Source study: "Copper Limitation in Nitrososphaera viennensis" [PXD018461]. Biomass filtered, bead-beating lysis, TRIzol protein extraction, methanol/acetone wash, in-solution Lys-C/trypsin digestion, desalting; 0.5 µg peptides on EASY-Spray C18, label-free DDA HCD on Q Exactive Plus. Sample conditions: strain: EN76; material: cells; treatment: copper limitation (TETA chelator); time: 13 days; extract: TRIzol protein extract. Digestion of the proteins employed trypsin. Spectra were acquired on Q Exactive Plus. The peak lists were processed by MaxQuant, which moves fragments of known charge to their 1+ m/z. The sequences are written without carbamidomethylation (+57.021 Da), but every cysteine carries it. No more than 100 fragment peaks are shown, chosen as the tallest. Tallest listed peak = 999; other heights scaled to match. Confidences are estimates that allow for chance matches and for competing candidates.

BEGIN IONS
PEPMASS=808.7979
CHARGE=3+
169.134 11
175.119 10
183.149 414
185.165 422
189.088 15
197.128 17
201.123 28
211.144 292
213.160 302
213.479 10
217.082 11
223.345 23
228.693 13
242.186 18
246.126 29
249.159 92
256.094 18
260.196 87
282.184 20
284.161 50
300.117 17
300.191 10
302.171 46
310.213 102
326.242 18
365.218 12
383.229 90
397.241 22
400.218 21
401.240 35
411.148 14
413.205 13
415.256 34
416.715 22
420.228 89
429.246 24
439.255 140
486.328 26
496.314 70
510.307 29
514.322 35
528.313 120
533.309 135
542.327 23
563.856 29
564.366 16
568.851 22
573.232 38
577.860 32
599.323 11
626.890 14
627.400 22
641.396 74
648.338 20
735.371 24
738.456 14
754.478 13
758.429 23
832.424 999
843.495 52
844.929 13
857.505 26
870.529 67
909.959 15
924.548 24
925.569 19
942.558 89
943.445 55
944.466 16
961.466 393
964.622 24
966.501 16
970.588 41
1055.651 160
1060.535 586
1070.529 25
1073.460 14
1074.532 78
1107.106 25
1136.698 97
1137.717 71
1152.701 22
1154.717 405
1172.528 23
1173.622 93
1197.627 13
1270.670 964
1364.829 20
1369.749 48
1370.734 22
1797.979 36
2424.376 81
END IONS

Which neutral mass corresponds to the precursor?
Multiplying (m/z − 1.00728) by 3 gives a neutral mass of 2423.372 Da.

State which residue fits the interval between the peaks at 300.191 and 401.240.
A difference of 101.049 is observed; it matches threonine (T), residue mass 101.048.

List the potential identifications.
* VLSTLLKDGKVPIVEPSDLCLK (0.99)

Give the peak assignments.
- internal VP-CO, 169.134
- internal PI-CO, 183.149
- a2, 185.165
- internal ST, 189.088
- internal VP, 197.128
- internal LS, 201.123
- internal PI, 211.144
- b2, 213.160
- y2-H2O, 242.186
- y2, 260.196
- b3-H2O, 282.184
- internal LST-H2O, 284.161
- internal PSD, 300.117
- b3, 300.191
- internal LST, 302.171
- internal VPI, 310.213
- b4-H2O, 383.229
- internal DGKV, 400.218
- b4, 401.240
- internal VEPS, 413.205
- internal LSTL, 415.256
- y7^2+, 416.715
- y3, 420.228
- internal KDGK, 429.246
- internal PIVE, 439.255
- a5, 486.328
- b5-H2O, 496.314
- b5, 514.322
- y4, 533.309
- b11-H2O^2+, 568.851
- internal PSDLC, 573.232
- b11^2+, 577.860
- y5, 648.338
- y6, 735.371
- y7, 832.424
- b8, 870.529
- y8, 961.466
- b10, 1055.651
- y9, 1060.535
- b11-H2O, 1136.698
- b11, 1154.717
- y10, 1173.622
- y11, 1270.670
- y12, 1369.749
- y16, 1797.979
- p, 2424.376

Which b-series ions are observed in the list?
b2, b3, b4, b5, b8, b10 and b11.